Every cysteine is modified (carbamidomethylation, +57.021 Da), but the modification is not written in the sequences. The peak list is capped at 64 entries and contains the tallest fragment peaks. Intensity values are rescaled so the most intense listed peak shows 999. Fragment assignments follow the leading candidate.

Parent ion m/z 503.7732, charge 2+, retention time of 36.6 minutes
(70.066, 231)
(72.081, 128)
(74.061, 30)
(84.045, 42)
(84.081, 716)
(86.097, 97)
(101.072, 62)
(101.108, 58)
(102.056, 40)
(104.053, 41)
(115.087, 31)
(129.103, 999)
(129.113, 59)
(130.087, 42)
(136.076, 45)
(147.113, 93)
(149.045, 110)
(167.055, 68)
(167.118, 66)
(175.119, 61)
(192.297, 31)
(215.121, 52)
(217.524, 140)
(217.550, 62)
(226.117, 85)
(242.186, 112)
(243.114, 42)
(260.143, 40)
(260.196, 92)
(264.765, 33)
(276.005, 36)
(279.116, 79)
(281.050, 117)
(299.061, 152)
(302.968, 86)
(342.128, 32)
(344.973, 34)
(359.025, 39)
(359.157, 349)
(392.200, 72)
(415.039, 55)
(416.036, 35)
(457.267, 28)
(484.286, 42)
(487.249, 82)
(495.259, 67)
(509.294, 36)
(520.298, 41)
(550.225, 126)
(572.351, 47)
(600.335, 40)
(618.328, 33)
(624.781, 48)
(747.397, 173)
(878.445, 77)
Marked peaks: 359.157 y_3+ +PQD, 487.249 y_4+ +K, 600.335 y_5+ +L, 747.397 y_6+ +F, 878.445 y_7+ +M, 260.143 b_2+ +KM, 520.298 b_4+ +FL, 342.128 y_3-NH3+, 243.114 b_2-NH3+, 101.108 a_1+, 495.259 precursor-NH3++, 392.200 MFL internal, 70.066 imm. P, 84.045 imm. Q-NH3, 84.081 imm. K-NH3, 86.097 imm. L/I, 101.072 imm. Q, 104.053 imm. M
Peptide call: KMFLKPQD (prob. 0.99)
PTMs: none | Theoretical neutral mass: 1005.5317 Da | Precursor mass error: +0.1 ppm | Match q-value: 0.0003 | Source protein: M-phase phosphoprotein 6 (MPHOSPH6, Q99547) | Residues the ladder does not order: P6-D8

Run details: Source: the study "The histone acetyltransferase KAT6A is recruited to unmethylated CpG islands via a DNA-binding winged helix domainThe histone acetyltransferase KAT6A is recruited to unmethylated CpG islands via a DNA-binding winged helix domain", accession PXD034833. The specimen is from Homo sapiens. Experimental condition: strain: HEK293; material: cells; extract: FLAG immunoprecipitation. The peptides result from digestion with trypsin. Tandem mass spectra were obtained on Q Exactive HF by means of HCD fragmentation.